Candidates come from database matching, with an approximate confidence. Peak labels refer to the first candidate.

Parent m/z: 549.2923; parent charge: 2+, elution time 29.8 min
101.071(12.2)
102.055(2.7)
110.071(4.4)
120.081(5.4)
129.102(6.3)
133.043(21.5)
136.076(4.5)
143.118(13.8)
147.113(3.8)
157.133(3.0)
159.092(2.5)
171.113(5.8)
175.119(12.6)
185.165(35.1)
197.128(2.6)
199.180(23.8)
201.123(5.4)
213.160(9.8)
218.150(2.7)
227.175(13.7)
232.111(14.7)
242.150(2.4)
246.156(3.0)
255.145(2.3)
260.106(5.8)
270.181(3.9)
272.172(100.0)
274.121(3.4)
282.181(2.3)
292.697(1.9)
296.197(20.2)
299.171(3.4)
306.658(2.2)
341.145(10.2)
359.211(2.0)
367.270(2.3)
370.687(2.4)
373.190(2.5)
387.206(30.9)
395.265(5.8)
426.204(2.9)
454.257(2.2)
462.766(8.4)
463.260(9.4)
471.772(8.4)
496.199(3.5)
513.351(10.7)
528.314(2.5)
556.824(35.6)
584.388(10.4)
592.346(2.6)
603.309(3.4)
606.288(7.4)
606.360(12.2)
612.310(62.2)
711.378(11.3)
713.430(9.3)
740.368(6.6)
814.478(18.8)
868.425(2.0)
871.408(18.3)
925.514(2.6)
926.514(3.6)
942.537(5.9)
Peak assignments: immonium C(cam) 133.043 | y1+ 175.119 | internal VP 197.128 | a2+ 199.180 | b2+ 227.175 | internal C(cam)V-CO 232.111 | y2-NH3+ 255.145 | internal C(cam)V 260.106 | y2+ 272.172 | internal LC(cam) 274.121 | y6++ 306.658 | internal PAGD 341.145 | a3+ 359.211 | internal LC(cam)V 373.190 | b3+ 387.206 | y6+ 612.310 | b7+ 711.378 | y8+ 871.408
Leading candidate: LLC(cam)VPAGDPR
Confidence in the match: secure
Alternative assignments: n/a
Formula: C47H80N14O14S
Calculated monoisotopic mass: 1096.5699 Da
Precursor error: +0.1 ppm
Explained intensity: 50%
Observed mass: 1096.570 Da
Residues whose order the peaks leave open: P5-G7

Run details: Proteins were proteolysed with trypsin. The fragmentation method was HCD, and the measurements were made on Orbitrap Exploris 480.